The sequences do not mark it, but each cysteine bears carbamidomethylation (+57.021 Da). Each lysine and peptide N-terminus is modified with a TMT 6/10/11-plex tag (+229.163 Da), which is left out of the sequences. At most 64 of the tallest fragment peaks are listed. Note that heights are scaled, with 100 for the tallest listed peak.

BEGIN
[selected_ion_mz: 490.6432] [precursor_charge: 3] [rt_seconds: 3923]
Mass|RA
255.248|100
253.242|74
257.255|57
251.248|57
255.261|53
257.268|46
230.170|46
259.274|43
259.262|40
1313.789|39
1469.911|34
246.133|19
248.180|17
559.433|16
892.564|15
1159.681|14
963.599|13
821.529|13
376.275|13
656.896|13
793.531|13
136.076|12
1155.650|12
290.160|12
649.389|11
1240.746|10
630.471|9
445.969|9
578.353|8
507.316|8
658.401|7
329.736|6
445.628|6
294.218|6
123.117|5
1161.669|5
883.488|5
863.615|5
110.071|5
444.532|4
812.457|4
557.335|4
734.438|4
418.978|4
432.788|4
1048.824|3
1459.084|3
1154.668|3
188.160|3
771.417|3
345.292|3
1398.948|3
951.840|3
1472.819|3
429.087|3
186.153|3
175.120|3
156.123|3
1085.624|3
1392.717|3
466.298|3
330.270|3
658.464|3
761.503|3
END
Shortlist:
1. KAYAAMK (almost certain, 99%)
Chemical formula: C59[13C]12H119N12[15N]3O15S | Share of listed intensity explained: 25% | Backbone bonds with an ion: 6 of 6 | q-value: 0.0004 | Taxon: Cyprinodon variegatus | Precursor neutral mass: 1468.908 Da
Peak annotations: {"imm. Y": 136.076, "tag ion": 230.170, "b(1)^2": 294.218, "b(2)^2": 329.736, "y(1)": 376.275, "y(2)": 507.316, "a(1)": 559.433, "y(3)": 578.353, "a(2)": 630.471, "y(4)": 649.389, "b(2)": 658.464, "a(3)": 793.531, "y(5)": 812.457, "b(3)": 821.529, "y(6)": 883.488, "b(4)": 892.564, "b(5)": 963.599, "precursor": 1469.911}

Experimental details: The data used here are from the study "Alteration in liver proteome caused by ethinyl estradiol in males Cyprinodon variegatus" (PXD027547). Source organism: Cyprinodon variegatus. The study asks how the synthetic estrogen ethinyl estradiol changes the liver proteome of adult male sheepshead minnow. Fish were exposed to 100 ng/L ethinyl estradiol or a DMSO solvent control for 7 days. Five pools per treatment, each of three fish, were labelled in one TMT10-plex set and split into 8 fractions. Recorded for this sample: run type: fraction series; material: liver; sex: male; TMT mix: 5 ethinyl estradiol 100 ng/L pools and 5 solvent control (DMSO) pools; time: 7 days exposure. The proteins underwent trypsin digestion. The peptides were measured on LTQ Orbitrap Elite.